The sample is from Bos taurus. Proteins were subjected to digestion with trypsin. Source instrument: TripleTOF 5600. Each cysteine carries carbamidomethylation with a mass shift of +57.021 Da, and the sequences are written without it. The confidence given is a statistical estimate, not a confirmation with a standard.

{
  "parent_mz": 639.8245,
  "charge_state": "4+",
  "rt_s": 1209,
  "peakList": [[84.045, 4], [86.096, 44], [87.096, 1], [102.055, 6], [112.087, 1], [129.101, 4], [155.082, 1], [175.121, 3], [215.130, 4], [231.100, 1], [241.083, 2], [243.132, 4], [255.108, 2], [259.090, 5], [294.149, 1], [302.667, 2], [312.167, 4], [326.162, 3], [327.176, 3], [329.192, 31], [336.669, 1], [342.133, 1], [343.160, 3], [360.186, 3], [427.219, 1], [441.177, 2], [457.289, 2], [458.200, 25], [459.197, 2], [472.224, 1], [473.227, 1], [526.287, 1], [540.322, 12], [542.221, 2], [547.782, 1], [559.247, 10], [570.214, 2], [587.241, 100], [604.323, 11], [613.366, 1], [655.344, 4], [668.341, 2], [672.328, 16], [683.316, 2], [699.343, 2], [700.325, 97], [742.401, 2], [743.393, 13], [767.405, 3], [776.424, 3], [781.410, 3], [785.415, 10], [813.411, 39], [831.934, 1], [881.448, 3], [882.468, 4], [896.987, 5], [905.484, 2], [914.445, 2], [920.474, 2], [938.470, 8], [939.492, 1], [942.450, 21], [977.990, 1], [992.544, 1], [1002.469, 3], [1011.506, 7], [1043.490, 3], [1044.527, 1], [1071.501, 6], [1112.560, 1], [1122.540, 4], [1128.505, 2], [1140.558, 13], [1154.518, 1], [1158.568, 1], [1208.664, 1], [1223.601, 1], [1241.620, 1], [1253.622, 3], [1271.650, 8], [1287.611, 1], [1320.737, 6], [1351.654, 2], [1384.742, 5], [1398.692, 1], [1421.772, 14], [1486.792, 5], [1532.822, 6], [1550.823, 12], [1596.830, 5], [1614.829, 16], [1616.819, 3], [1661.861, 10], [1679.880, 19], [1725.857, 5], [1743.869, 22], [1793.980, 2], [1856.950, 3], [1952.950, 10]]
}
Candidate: DRADEILEETLLRGPEDM[Oxidation]KPGR
Confidence: 99%
Alternative assignments: none
Chemical formula: C106H178N32O39S
Calculated monoisotopic mass: 2555.2650 Da
Error: +1.5 ppm
Cleavages seen: 15 of 21
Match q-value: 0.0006
Protein match: Filensin (BFSP1, Q06002)
Protein's organism: Bos taurus
Stretches of unproven order: D1-D4, P15-D17, P20-G21
Peak labels: Imm-E-18 84.045 | Imm-L/I 86.096 | Imm-E 102.055 | Imm-R-17 112.087 | int GP 155.082 | y1 175.121 | int ET 231.100 | int EI 243.132 | b2-17 255.108 | y5-17^2 294.149 | y5^2 302.667 | y3-17 312.167 | y3 329.192 | b4-17 441.177 | y4 457.289 | b4 458.200 | y8^2 473.227 | y5-64 540.322 | a5 559.247 | b5-17 570.214 | b5 587.241 | y5 604.323 | a6 672.328 | b6 700.325 | y13^2 743.393 | a7 785.415 | b7 813.411 | y8-64 881.448 | y16-17^2 920.474 | y9-64 938.470 | b8 942.450 | y9 1002.469 | b9 1071.501 | y10-18 1140.558 | b10-18 1154.518 | y10 1158.568 | y11 1271.650 | y12-64 1320.737 | y12 1384.742 | y14-64 1550.823 | y14-18 1596.830 | y14 1614.829 | y15-64 1679.880 | y15-18 1725.857 | y15 1743.869 | y16 1856.950 | b17 1952.950